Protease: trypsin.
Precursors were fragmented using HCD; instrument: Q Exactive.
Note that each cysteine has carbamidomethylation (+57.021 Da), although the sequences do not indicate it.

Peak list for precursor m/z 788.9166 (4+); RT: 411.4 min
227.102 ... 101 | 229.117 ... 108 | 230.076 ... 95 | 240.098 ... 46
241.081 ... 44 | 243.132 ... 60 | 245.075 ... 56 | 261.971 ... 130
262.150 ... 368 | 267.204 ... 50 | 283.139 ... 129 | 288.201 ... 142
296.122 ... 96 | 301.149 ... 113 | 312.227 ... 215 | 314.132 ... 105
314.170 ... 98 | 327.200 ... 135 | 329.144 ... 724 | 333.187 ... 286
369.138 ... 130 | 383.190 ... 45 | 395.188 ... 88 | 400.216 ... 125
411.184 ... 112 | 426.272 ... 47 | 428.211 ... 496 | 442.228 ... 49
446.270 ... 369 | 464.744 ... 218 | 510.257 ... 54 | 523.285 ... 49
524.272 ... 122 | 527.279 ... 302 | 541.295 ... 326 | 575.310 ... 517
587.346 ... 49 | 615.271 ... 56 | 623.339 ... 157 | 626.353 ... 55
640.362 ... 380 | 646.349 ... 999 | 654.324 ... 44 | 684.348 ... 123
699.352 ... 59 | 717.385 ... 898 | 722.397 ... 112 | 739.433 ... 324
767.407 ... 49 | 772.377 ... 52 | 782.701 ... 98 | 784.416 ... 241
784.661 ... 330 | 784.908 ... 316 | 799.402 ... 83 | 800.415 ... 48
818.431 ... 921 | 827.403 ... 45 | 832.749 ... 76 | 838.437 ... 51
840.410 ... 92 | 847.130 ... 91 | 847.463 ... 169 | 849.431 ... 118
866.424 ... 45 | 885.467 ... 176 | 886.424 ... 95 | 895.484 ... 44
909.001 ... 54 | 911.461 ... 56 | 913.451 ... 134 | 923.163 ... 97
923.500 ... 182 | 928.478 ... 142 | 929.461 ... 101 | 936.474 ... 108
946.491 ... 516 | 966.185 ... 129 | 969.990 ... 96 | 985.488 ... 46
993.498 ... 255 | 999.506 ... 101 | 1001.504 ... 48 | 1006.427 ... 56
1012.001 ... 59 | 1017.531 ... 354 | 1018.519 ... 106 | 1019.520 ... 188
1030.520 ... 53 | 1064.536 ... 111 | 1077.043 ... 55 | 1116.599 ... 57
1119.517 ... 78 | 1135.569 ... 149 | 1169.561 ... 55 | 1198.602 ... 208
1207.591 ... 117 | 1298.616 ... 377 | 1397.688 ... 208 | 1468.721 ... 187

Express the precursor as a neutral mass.
A neutral mass of 3151.637 Da follows from (m/z − 1.00728) × 4.

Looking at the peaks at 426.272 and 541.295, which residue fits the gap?
It works out to 115.023, which fits aspartate (D) (residue mass 115.027).

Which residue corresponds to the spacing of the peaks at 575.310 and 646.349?
Taking the difference yields 71.039, in agreement with alanine (A), residue mass 71.037.

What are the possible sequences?
  VIVNDVVPESVSALKNDGAEVAQTAAELASR	almost certain, 99%

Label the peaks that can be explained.
646.349	y6
818.431	y8
717.385	y7
329.144	internal VND
575.310	y5
946.491	y9
428.211	internal VNDV
640.362	b6
446.270	y4
262.150	y2
1017.531	y10
784.661	prec-NH3^4
541.295	b5
739.433	b7
784.908	prec-NH3^4 13C
333.187	y3
784.416	prec-H2O^4
464.744	y9-H2O^2
312.227	b3
1198.602	y24-H2O^2
623.339	b6-NH3
928.478	y9-H2O
327.200	internal IVN
283.139	internal AQT-H2O
400.216	internal VAQT
524.272	b5-NH3
301.149	internal AQT
722.397	b7-NH3
229.117	internal EV
1018.519	y30^3
314.132	internal PES
227.102	internal PE
929.461	y9-NH3
999.506	y10-H2O
314.170	internal DVV
296.122	internal PES-H2O
230.076	internal ND
243.132	internal EL
1116.599	y11
838.437	y25^3
523.285	b5-H2O
442.228	internal IVND
1001.504	y20^2
800.415	y8-H2O
426.272	b4

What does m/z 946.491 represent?
The signal at m/z 946.491 corresponds to y9, namely the last 9 residues (QTAAELASR), charge 1+.

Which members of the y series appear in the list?
y2, y3, y4, y5, y6, y7, y8, y9, y10, y11, y20, y25 and y30.